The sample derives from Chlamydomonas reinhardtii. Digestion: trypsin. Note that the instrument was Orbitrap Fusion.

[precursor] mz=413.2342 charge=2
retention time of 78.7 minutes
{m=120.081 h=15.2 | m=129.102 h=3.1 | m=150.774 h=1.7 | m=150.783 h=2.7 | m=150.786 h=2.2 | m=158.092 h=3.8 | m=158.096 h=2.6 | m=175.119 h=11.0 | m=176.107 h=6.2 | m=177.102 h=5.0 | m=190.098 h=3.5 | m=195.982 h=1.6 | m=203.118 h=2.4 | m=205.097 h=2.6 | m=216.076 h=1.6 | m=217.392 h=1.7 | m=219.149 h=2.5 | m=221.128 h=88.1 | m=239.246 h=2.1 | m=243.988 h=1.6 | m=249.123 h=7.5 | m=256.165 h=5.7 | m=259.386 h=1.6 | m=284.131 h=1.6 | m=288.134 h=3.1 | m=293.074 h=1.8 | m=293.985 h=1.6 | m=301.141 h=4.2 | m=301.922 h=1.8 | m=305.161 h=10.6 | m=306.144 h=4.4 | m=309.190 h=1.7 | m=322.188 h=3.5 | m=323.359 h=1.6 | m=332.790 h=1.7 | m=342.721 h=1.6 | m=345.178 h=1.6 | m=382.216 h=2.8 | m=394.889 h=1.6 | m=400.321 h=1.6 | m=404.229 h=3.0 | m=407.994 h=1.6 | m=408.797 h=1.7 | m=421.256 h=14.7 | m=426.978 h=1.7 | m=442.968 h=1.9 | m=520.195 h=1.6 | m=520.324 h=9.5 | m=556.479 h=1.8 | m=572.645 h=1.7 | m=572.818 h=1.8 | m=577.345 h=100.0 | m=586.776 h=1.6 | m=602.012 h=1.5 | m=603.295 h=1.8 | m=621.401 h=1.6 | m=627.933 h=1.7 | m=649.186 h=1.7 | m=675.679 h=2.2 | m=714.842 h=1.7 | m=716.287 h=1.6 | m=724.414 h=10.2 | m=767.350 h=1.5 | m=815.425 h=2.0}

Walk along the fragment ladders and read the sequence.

The precursor ion at m/z 413.2342 carries charge 2+, so its neutral mass is 824.454 Da.

y-ion series, C-terminus onward, starting at 19.018 (water plus a proton):
y1 175.119: +156.101 = R
y2 322.188: +147.069 = F
y3 421.256: +99.068 = V
y4 520.324: +99.068 = V
y5 577.345: +57.021 = G
y6 724.414: +147.069 = F
Taking the last y ion from MH+ leaves 101.05 = T

The b ladder begins at 1.007 (a proton) and is read from the N-terminus:
b2 249.123: +248.116 = a gap consistent with F + T
b3 306.144: +57.021 = G

It matches TFGVVFR, which is 824.454 Da by calculation.

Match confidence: secure, 99%
Explained peaks:
175.119 → y(1)
322.188 → y(2)
421.256 → y(3)
520.324 → y(4)
577.345 → y(5)
724.414 → y(6)
249.123 → b(2)
306.144 → b(3)
158.092 → y(1)-NH3
305.161 → y(2)-NH3
288.134 → b(3)-H2O
221.128 → a(2)
404.229 → prec-H2O++
177.102 → internal-FG-CO
205.097 → internal-FG
256.165 → internal-GVV
120.081 → immonium F